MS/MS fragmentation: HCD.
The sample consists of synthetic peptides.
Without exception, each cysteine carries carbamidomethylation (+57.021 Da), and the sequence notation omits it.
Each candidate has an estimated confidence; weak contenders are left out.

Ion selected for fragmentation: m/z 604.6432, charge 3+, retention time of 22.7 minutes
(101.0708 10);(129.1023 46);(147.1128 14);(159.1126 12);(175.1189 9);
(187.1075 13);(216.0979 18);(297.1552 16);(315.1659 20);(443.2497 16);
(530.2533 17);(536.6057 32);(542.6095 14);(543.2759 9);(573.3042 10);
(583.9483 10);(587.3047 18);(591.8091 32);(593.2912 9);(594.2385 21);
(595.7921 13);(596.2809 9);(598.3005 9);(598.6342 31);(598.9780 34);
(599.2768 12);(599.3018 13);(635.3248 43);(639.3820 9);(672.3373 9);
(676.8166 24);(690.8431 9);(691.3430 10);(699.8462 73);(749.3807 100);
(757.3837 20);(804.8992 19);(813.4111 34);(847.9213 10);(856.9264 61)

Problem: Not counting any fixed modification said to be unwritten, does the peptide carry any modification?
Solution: No modification to report.

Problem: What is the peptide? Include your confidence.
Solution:
1. VSQVESPEAKGGLPEER | almost certain

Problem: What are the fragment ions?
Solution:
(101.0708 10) imm Q;(129.1023 46) ?;(147.1128 14) ?;(159.1126 12) a2;(175.1189 9) y1;
(187.1075 13) b2;(216.0979 18) int SQ;(297.1552 16) b3-H2O;(315.1659 20) b3;(443.2497 16) ?;
(530.2533 17) y4;(536.6057 32) ?;(542.6095 14) y15+++;(543.2759 9) b5;(573.3042 10) ?;
(583.9483 10) ?;(587.3047 18) ?;(591.8091 32) y11++;(593.2912 9) ?;(594.2385 21) ?;
(595.7921 13) ?;(596.2809 9) ?;(598.3005 9) ?;(598.6342 31) precursor-H2O+++;(598.9780 34) ?;
(599.2768 12) ?;(599.3018 13) ?;(635.3248 43) y12++;(639.3820 9) ?;(672.3373 9) ?;
(676.8166 24) ?;(690.8431 9) y13-H2O++;(691.3430 10) y13-H2O++ iso1;(699.8462 73) y13++;(749.3807 100) y14++;
(757.3837 20) y7;(804.8992 19) y15-NH3++;(813.4111 34) y15++;(847.9213 10) y16-H2O++;(856.9264 61) y16++